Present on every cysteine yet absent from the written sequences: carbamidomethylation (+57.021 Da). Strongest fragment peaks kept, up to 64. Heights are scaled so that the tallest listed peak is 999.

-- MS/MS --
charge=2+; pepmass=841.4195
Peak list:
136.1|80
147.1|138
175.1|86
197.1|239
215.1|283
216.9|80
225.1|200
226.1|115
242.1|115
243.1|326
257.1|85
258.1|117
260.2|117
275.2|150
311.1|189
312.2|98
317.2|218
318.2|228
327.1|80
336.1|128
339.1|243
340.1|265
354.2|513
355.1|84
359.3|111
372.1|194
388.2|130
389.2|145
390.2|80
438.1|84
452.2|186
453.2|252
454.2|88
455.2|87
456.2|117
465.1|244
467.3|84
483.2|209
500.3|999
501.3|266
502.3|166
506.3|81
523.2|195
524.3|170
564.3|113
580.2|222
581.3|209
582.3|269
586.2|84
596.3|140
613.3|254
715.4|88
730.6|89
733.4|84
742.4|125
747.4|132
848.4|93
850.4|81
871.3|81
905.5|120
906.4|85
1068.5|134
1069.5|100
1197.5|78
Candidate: ELELEYYELPQQK (99%)
Molecular formula: C77H116N16O26
Calculated mass: 1680.8247 Da
Mass error: -0.1 ppm
Bond coverage: 10 of 12
Protein match: Amino acid adenylation domain (Tery_2968, Q110E8)
Protein positions: 369-381
Species: Trichodesmium erythraeum
Precursor neutral mass: 1680.824 Da
Residues the ladder does not order: E1-L2, P10-Q11
Explained peaks: imm. Y (136.1), y1 (147.1), a2 (215.1), b2-H2O (225.1), b2 (243.1), y2-H2O (257.1), y2-NH3 (258.1), y2 (275.2), b3-H2O (354.2), b3-H2O isotope (355.1), b3 (372.1), y7++ (453.2), b4-H2O (467.3), y4-NH3 (483.2), y4 (500.3), y4 isotope (501.3), a5 (586.2), b5-H2O or y5-NH3 (596.3), y5 (613.3), y6 (742.4), y7 (905.5), y7 isotope (906.4), y8 (1068.5), y9 (1197.5)

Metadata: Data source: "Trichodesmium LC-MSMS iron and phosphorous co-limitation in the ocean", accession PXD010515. The specimen is from Trichodesmium erythraeum IMS101. Conditions of this sample: strain: IMS101. Proteolysis was carried out with trypsin. Source instrument: Orbitrap Fusion. MS2 resolution: low (0.5 m/z tolerance).